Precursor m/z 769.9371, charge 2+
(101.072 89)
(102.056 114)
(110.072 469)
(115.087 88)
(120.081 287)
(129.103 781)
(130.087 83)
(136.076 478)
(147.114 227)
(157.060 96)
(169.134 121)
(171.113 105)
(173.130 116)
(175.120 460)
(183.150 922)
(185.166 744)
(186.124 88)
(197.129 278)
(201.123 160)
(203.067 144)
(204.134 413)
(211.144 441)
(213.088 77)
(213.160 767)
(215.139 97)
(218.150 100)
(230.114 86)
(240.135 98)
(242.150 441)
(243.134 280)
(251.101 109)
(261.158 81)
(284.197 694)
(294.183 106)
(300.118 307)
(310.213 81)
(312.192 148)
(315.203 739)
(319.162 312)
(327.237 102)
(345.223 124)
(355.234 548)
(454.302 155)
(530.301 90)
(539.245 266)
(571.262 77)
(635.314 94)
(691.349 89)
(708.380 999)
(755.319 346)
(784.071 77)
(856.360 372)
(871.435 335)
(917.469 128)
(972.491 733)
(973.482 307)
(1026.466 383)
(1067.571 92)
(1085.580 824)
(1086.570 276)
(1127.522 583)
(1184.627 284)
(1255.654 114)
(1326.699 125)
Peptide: LVAAVLTYPHEVAR, very high, 99%
Calculated monoisotopic mass: 1537.8617 Da; Precursor mass error: -1.3 ppm; Share of listed intensity explained: 48%; Bond coverage: 9 of 13; Protein match: Mitochondrial carrier protein RIM2 (NCU01916, Q7SH90); Protein positions: 304-317
Explained peaks:
y1 175.120
y3 345.223
y6 708.380
y7 871.435
y8 972.491
y9 1085.580
y10 1184.627
y12 1326.699
b2 213.160
b3 284.197
b4 355.234
b5 454.302
y6-NH3 691.349
y9-H2O 1067.571
a2 185.166
a4 327.237
internal VA 171.113
internal LT-H2O 197.129
internal LT 215.139
internal VAA 242.150
imm(E) 102.056
imm(H) 110.072
imm(Y) 136.076

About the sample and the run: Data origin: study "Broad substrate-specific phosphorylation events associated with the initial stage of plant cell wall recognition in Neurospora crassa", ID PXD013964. Source species: Neurospora crassa. Sample details: strain: FGSC 2489; genotype: wild type; medium: Vogel's salts, pre-grown on 2% sucrose; treatment: D-xylose; dose: 2 mM; time: 2 minute. The digest was prepared with trypsin. Mass spectrometer: Q Exactive.